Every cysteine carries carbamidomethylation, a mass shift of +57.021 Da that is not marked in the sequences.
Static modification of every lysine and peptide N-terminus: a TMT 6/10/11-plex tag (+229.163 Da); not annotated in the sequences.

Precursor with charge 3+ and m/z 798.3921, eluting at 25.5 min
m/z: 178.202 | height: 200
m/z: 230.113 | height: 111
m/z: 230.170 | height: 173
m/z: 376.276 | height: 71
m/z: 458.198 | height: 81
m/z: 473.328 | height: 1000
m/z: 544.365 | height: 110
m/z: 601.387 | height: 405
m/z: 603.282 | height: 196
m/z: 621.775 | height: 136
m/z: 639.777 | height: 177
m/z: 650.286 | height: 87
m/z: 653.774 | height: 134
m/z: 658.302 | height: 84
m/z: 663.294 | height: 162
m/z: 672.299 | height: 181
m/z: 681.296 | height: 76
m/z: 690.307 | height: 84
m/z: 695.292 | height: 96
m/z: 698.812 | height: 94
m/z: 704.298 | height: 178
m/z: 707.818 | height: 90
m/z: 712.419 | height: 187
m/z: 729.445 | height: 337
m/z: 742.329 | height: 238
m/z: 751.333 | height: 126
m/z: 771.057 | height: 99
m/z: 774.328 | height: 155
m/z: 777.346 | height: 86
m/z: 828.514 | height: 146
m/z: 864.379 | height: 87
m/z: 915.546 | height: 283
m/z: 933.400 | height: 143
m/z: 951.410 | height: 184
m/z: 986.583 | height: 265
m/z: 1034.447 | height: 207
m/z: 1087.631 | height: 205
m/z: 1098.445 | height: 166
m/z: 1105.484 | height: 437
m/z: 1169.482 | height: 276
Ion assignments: 473.328 is y2; 1105.484 is b9-CH4SO; 601.387 is y4; 729.445 is y5; 915.546 is y7; 1169.482 is b9; 986.583 is y8; 1034.447 is b8-CH4SO; 1087.631 is y9; 603.282 is b3; 712.419 is y5-NH3; 951.410 is b7; 672.299 is b4-H2O; 704.298 is b11 2+; 230.170 is intact tag; 1098.445 is b8; 774.328 is b13-H2O 2+; 828.514 is y6; 933.400 is b7-H2O; 653.774 is b10 2+; 544.365 is y3; 695.292 is b11-H2O 2+; 864.379 is b6; 777.346 is b5; 376.276 is y1
Sequence: EEDSSSSM[Oxidation]AHTASVQGAPK (99%)
PTMs: oxidation on M8 | Chemical formula: C92[13C]8H163N25[15N]2O38S | Calculated monoisotopic mass: 2392.1582 Da | Explained intensity: 76% | Bonds covered: 15 of 18 | Protein: WASH complex subunit 1 (Washc1, Q8VDD8) | Residues: 343-361 | Precursor neutral mass: 2392.154 Da

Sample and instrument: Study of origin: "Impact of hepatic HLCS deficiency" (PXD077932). Species: Mus musculus. Sample details: run type: fraction series; material: liver; genotype: Hlcs floxed; time: 24 h fasted; tmt mix: eGFP-injected control and iCre-injected Hlcs liver knockout; fraction: 9. Enzymatic digestion was performed using trypsin. Mass spectrometer Orbitrap Fusion Lumos, fragmentation HCD.